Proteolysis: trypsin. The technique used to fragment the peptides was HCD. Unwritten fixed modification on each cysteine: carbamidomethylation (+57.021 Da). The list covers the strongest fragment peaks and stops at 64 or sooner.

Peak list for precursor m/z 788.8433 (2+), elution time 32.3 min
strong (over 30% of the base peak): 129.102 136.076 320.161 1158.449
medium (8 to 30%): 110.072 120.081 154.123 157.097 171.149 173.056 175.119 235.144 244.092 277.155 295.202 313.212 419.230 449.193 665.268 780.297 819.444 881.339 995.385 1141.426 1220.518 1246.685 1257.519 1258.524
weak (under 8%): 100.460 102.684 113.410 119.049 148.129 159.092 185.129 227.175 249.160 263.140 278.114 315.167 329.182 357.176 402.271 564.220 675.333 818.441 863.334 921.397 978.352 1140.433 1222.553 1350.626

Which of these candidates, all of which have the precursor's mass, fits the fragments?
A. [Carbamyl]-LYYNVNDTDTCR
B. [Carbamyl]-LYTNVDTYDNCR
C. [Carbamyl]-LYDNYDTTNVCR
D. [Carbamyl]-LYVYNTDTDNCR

[Carbamyl]-LYVYNTDTDNCR, choice D.

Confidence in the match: probable, 90%
Identified fragments: 175.119 y1, 449.193 y3, 564.220 y4, 665.268 y5, 780.297 y6, 881.339 y7, 995.385 y8, 1158.449 y9, 1257.519 y10, 157.097 b1, 320.161 b2, 419.230 b3, 863.334 y7-H2O, 978.352 y8-NH3, 1140.433 y9-H2O, 1141.426 y9-NH3, 129.102 a1, 235.144 YV-CO internal, 263.140 YV internal, 278.114 YN internal, 136.076 imm Y, 1258.524 y10 iso1